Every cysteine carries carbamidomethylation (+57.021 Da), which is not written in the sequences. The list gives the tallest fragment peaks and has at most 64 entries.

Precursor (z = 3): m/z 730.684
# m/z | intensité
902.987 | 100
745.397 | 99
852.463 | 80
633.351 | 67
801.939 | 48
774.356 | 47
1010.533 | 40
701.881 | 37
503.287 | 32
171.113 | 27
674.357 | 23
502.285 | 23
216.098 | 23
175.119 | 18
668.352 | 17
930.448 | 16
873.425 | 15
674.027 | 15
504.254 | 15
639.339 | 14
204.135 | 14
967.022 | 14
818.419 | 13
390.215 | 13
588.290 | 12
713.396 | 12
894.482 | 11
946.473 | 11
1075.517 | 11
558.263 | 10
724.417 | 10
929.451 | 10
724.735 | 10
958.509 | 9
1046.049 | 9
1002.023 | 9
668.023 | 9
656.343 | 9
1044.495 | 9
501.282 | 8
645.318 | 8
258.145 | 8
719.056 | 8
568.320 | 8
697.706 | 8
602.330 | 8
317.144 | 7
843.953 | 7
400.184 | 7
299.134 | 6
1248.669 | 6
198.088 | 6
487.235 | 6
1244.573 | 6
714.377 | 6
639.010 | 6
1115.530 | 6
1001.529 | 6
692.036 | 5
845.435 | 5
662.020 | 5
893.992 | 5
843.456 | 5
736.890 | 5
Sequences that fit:
1) CRATVGEVGNAEQSNINWGK, 99%
Mods: only the fixed ones; Calculated mass: 2189.0284 Da; Backbone bonds with an ion: 13 of 19; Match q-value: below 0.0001; Source protein: Large ribosomal subunit protein uL2 (rplB, Q0RRR8); Location: 188-207; Measured neutral mass: 2189.030 Da; Residues the ladder does not order: C1-R2, A3-V5, S14-I16, G19-K20
Annotation: y2 (204.135), y3 (390.215), y4 (504.254), y7 (818.419), y8 (946.473), y9 (1075.517), b2 (317.144), b5 (588.290), b6 (645.318), b7 (774.356), b8 (873.425), b9 (930.448), b10 (1044.495), b11 (1115.530), b11²⁺ (558.263), b12 (1244.573), y4-NH3 (487.235), y8-NH3 (929.451), b2-H2O (299.134), a8 (845.435), int(TVG) (258.145), int(EVGN) (400.184)

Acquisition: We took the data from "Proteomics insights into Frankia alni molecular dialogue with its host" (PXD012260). The analysed material came from Frankia alni ACN14a. Proteins briefly run into SDS-PAGE, excised as a single band, trypsin-digested; peptides analysed by nanoLC-MS/MS on a Q Exactive HF. Experimental condition: strain: ACN14a. Cleavage enzyme: trypsin.